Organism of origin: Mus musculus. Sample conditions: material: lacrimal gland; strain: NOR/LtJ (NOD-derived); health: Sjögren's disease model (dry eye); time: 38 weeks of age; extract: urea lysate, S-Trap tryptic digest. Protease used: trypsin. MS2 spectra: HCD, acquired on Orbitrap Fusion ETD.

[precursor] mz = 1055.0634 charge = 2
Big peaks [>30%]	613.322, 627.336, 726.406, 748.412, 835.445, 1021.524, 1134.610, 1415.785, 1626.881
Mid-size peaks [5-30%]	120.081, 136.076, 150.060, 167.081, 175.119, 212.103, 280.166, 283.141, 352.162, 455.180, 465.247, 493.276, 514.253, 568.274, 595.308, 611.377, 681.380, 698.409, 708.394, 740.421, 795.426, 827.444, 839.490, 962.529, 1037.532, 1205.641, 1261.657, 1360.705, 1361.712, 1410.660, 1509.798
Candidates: {"NAPSLPNPLALWSPPQGPPR": "99%"}
Chemical formula: C97H149N27O26
Intensity explained: 49%
Cleavages seen: 10 of 19
Taxon: Mus musculus
Residues whose order the peaks leave open: N1-A2, S4-L5, P6-N7, P8-L9, P14-P19
Explained peaks: {"175.119": "y1", "212.103": "internal PN", "283.141": "b3", "352.162": "b4-H2O", "465.247": "b5-H2O", "493.276": "internal PNPLA", "708.394": "y13 2+", "748.412": "y7", "835.445": "y8", "962.529": "y18 2+", "1021.524": "y9", "1134.610": "y10", "1205.641": "y11", "1415.785": "y13", "1626.881": "y15"}